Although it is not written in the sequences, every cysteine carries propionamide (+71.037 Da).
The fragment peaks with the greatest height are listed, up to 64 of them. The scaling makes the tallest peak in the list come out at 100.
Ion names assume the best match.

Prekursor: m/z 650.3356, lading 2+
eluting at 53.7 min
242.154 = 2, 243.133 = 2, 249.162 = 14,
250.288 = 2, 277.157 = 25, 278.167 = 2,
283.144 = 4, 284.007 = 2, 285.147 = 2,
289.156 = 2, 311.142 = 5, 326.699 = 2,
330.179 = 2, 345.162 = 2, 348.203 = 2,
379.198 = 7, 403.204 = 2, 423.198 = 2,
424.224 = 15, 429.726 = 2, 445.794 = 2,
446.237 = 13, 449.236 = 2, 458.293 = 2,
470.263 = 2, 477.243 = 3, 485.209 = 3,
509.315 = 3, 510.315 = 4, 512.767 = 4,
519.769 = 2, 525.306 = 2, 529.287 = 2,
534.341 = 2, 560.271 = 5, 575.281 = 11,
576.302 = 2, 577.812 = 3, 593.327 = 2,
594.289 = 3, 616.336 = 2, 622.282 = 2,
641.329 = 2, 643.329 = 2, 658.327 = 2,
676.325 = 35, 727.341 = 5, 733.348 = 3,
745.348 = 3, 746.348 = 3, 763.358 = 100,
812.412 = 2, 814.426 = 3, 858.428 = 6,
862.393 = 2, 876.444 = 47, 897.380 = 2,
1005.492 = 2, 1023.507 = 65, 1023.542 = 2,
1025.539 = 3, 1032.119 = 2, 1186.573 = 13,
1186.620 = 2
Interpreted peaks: a2 (249.162), b2 (277.157), int YF-CO (283.144), int YF (311.142), b3 (424.224), y8-H2O++ (429.726), y4 (446.237), y5 (575.281), precursor-H2O++ (641.329), y6-H2O (658.327), y6 (676.325), y7-H2O (745.348), y7 (763.358), y8-H2O (858.428), y8 (876.444), y9-H2O (1005.492), y9 (1023.507), y10 (1186.573)
Putative peptide: IYFLSTESSPR
Assignment confidence: 0.99
Molecular formula: C59H90N14O19; Calculated monoisotopic mass: 1298.6507 Da; Error: +4.6 ppm; Explained intensity: 77%; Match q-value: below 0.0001; Taxon: Homo sapiens

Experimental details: Species of origin: Homo sapiens. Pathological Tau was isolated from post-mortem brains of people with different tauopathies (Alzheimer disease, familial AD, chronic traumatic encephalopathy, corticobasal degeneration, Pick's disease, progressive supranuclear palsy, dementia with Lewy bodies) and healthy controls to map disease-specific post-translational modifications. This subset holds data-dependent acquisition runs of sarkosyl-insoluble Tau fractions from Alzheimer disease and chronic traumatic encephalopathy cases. Sample details: material: cerebral cortex; clinical group: chronic traumatic encephalopathy; extract: sarkosyl-insoluble fraction. Enzymatic digestion was performed using trypsin. Tandem mass spectra were obtained on timsTOF Pro.